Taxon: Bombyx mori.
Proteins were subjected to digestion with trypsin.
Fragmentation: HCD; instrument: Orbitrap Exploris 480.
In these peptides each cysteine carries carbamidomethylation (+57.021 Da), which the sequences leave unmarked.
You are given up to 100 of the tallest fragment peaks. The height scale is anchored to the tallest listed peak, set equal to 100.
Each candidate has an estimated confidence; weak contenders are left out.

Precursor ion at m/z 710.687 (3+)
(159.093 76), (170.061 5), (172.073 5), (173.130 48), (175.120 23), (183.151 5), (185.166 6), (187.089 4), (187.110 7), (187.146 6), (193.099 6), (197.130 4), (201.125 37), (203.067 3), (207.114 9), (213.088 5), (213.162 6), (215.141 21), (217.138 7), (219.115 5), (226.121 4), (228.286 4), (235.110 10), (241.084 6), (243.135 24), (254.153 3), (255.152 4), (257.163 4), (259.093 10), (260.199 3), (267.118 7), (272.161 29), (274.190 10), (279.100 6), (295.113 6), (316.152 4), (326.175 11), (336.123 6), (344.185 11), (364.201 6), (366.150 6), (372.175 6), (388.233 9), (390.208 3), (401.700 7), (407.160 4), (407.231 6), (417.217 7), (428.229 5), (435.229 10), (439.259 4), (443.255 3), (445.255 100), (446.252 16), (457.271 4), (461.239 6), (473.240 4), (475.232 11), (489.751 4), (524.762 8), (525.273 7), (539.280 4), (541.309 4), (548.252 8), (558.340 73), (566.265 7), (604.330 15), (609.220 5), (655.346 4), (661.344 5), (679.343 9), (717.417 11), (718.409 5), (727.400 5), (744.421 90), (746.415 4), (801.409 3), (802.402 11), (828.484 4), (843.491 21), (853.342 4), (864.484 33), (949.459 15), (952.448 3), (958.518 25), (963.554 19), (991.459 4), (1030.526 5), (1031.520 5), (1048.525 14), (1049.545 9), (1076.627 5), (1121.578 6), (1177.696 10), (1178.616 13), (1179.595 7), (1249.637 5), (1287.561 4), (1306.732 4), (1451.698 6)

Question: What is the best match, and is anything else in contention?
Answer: SLAYMLSDAGYDVWLGNVR, very high, 99%

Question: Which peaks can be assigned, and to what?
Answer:
imm. W: 159.093
int. GN: 172.073
a(2): 173.130
y(1): 175.120
b(2): 201.125
int. SD: 203.067
int. AY-CO: 207.114
int. AY: 235.110
b(3)-H2O: 254.153
y(2)-NH3: 257.163
int. YM-CO: 267.118
b(3): 272.161
y(2): 274.190
int. YD: 279.100
int. YM: 295.113
int. LSD: 316.152
int. GYD: 336.123
y(6)-NH3²⁺: 364.201
int. AYM: 366.150
y(3): 388.233
int. DAGY: 407.160
a(4): 407.231
b(4)-H2O: 417.217
y(4)-NH3: 428.229
b(4): 435.229
y(4): 445.255
y(5)-NH3: 541.309
b(5)-H2O: 548.252
y(5): 558.340
b(5): 566.265
b(6)-H2O: 661.344
b(6): 679.343
y(6)-NH3: 727.400
y(6): 744.421
y(7): 843.491
b(9): 952.448
y(8): 958.518
b(10)-H2O: 991.459
y(9): 1121.578
y(10): 1178.616
y(11): 1249.637
b(12): 1287.561
y(13): 1451.698

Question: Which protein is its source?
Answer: Egg-specific protein (693022, Q17219), residues 257 to 275.